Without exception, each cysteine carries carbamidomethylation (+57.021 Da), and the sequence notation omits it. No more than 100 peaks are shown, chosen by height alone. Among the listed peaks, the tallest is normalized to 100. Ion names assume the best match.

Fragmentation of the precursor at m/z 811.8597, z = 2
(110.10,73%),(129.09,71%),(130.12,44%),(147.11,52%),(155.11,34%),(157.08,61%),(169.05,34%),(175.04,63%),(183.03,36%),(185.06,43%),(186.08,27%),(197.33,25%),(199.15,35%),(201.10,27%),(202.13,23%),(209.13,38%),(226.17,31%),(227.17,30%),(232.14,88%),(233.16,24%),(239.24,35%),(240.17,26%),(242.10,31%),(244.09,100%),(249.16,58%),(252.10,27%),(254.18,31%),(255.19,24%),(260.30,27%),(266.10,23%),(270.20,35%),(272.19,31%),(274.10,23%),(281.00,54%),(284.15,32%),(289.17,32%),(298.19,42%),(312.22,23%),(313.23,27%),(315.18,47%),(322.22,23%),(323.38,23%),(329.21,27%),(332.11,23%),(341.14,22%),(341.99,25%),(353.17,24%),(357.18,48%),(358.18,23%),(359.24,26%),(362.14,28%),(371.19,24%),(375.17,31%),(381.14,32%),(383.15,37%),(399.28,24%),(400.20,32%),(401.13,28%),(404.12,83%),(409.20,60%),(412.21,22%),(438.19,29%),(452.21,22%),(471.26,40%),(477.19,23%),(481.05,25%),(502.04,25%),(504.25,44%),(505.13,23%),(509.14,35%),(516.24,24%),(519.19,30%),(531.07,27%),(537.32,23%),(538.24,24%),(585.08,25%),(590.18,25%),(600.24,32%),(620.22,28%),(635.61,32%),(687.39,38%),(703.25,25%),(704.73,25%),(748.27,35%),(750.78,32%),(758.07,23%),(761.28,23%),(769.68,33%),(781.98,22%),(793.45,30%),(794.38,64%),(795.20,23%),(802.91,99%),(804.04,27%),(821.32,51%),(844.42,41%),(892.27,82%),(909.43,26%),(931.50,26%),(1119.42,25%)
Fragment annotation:
175.04,y1
232.14,y2
404.12,y4
519.19,y5
620.22,y6
821.32,y8
892.27,y9
1119.42,y11
244.09,b2
357.18,b3
504.25,b4
157.08,y1-18
600.24,b5-18
329.21,a3
590.18,a5
703.25,a6
802.91,precursor-18^2+
Call: DQLM(ox)NLANSTDGN(deam)GR, highly likely, 95%
Mods: oxidation on M4 and deamidation on N13
Calculated mass: 1621.7002 Da
Precursor error: +2.9 ppm
Intensity explained: 26%
Cleavages seen: 10 of 14
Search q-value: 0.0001
Precursor neutral mass: 1621.705 Da

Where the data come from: The sample comes from Salmonella phage SPN3US. The sample: material: cells; medium: M9CA medium with glucose. The protease used was trypsin. The data come from Orbitrap Fusion Lumos. Fragment m/z values are accurate only to about 0.5.